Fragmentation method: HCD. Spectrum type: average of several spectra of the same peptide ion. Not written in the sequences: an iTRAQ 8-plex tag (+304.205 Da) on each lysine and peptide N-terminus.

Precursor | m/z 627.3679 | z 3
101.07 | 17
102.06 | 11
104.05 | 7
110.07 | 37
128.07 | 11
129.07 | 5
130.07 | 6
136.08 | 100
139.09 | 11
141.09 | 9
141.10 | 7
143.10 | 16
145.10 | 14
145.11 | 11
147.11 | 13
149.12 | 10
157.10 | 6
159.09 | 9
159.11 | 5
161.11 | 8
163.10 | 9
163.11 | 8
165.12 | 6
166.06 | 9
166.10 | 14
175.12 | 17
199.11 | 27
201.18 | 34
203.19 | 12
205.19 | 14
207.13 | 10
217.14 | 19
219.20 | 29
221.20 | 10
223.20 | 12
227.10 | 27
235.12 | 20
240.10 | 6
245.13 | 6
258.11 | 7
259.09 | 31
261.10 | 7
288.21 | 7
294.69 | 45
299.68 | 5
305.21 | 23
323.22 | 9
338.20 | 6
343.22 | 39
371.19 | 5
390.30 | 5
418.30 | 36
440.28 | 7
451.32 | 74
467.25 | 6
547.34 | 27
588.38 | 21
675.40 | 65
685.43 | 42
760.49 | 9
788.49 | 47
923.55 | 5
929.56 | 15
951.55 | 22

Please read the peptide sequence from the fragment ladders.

In neutral form, the 3+ precursor at m/z 627.3679 has a mass of 1879.082 Da.

y series, read from the C-terminus, starting from water plus a proton (19.018):
y1 451.32: +432.30 = K(+304.21)
y2 588.38: +137.06 = H
y3 685.43: +97.05 = P
y5 929.56: +244.13 = a gap that may be F + P, or L/I + M (this step gives no order)
Last y -> MH+ (whole peptide): 950.53 = a stretch that the mass alone does not identify

b series, reading in from the N-terminus, initial value a proton (1.007):
b1 418.30: +417.29 = L/I with the terminal +304.21
b2 547.34: +129.04 = E
b3 675.40: +128.06 = Q
b4 788.49: +113.09 = L/I
b5 951.55: +163.06 = Y

Partial sequence: LEQLY<gap 244.13>PHK. I and L are not distinguished.

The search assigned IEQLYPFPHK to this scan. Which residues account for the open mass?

The gap of 244.13 is PF, calculated 244.121.
The peptide's calculated mass is 1879.082 Da.

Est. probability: 0.99
Labelled peaks: 451.32 (y1) | 588.38 (y2) | 294.69 (y2(2+)) | 685.43 (y3) | 343.22 (y3(2+)) | 929.56 (y5) | 418.30 (b1) | 547.34 (b2) | 675.40 (b3) | 788.49 (b4) | 951.55 (b5) | 390.30 (a1) | 760.49 (a4) | 923.55 (a5) | 207.13 (PH-28 internal) | 217.14 (PF-28 internal) | 235.12 (PH internal) | 240.10 (EQ-18 internal) | 245.13 (PF internal) | 258.11 (EQ internal) | 371.19 (EQL internal) | 101.07 (imm Q) | 102.06 (imm E) | 110.07 (imm H) | 136.08 (imm Y) | 305.21 (whole tag)